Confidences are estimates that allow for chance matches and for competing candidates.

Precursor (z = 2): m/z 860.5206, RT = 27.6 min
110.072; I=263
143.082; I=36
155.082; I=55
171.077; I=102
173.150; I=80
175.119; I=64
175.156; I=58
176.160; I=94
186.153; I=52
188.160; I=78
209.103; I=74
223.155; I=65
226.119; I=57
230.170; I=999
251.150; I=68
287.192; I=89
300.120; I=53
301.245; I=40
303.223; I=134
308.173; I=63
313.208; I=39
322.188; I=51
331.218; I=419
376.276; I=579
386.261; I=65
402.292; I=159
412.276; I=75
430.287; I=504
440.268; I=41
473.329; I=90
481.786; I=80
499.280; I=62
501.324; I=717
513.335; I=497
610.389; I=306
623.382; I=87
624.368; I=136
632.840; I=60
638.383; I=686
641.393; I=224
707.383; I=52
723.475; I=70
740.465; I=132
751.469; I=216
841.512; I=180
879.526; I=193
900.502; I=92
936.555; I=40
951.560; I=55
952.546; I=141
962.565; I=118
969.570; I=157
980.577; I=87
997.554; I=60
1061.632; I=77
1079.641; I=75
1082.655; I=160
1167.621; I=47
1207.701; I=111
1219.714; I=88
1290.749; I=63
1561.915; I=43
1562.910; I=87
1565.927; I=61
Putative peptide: (tmt)-TVAHIQTVQHK(tmt)
ID confidence: confident
Molecular formula: C71[13C]8H132N20[15N]2O20
Precursor mass error: +4.0 ppm
Explained intensity: 84%
Protein: Long-chain specific acyl-CoA dehydrogenase, mitochondrial (Acadl, P51174)
Residues: 323-333
Protein's organism: Mus musculus
Order not fixed by the main ion series: none
Explained peaks: 110.072 [imm(H)], 209.103 [int. AH], 223.155 [int. HI-CO], 230.170 [intact tag], 251.150 [int. HI], 303.223 [a1], 308.173 [int. VAH], 322.188 [int. AHI], 331.218 [b1], 376.276 [y1], 402.292 [a2], 412.276 [b2-H2O], 430.287 [b2], 440.268 [b6(2+)], 473.329 [a3], 481.786 [b7-H2O(2+)], 501.324 [b3], 513.335 [y2], 610.389 [a4], 623.382 [y3-H2O], 624.368 [y3-NH3], 638.383 [b4], 641.393 [y3], 723.475 [a5], 740.465 [y4], 751.469 [b5], 841.512 [y5], 879.526 [b6], 951.560 [y6-H2O], 952.546 [y6-NH3], 962.565 [b7-H2O], 969.570 [y6], 980.577 [b7], 1061.632 [b8-H2O], 1079.641 [b8], 1082.655 [y7], 1207.701 [b9], 1219.714 [y8], 1290.749 [y9]

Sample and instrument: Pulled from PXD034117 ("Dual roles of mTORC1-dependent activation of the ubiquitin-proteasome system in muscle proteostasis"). organism=Mus musculus. Conditions of this sample: material: skeletal muscle. The sample was digested using trypsin. Instrument used: Q Exactive HF.